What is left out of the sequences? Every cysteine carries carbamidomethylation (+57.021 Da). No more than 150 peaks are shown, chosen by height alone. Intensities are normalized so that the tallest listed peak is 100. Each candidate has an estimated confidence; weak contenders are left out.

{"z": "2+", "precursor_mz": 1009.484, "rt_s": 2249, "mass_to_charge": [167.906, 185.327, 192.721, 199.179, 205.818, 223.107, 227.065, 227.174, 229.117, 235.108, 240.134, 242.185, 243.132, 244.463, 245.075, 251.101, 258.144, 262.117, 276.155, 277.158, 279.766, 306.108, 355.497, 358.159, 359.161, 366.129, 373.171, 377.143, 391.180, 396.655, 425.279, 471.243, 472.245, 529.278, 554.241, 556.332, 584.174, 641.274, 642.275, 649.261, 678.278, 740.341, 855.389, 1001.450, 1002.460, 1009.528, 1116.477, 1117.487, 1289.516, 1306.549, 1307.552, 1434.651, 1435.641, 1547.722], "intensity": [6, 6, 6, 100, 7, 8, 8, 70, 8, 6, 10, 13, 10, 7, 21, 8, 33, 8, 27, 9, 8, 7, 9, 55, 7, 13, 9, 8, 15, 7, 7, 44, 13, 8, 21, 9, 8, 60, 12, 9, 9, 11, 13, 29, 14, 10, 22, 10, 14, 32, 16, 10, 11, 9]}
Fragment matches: a2+ 199.18, b2+ 227.17, y5+ 641.27, IED internal 358.16, b4+ 471.24, y2-H2O+ 258.14, y10+ 1306.55, y8+ 1001.45, y2+ 276.16, y9+ 1116.48, ED internal 245.08, y4+ 554.24, y10+ isotope 1307.55, y3+ 391.18, y8+ isotope 1002.46, y10-NH3+ 1289.52, b4+ isotope 472.25, LK internal 242.19, SYD internal 366.13, y5+ isotope 642.28, y6+ 740.34, y11+ 1434.65, IE internal 243.13, y9+ isotope 1117.49, y2+ isotope 277.16, y12+ 1547.72, y3-H2O+ 373.17, SY-CO internal 223.11, SY internal 251.10, ED-H2O internal 227.07, DL internal 229.12, DFN internal 377.14, FN internal 262.12, IED internal isotope 359.16, W(kyn)D internal 306.11
Proposed peptide: IIEDLKW(kyn)DFNVSYDEK
How sure: 0.90
Share of listed intensity explained: 83%
Backbone bonds with an ion: 11 of 15
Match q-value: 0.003
Protein match: Glycine--tRNA ligase (glyQS, A5FLU2)
Location: 432-447

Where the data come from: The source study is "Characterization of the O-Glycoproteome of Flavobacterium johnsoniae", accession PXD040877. Origin (species): Flavobacterium johnsoniae UW101. Sample details: strain: UW101; material: soluble fraction; extract: SDS-PAGE gel bands, trypsin digest. Proteins were proteolysed with trypsin. Measurements were performed with Orbitrap Fusion Lumos as the instrument.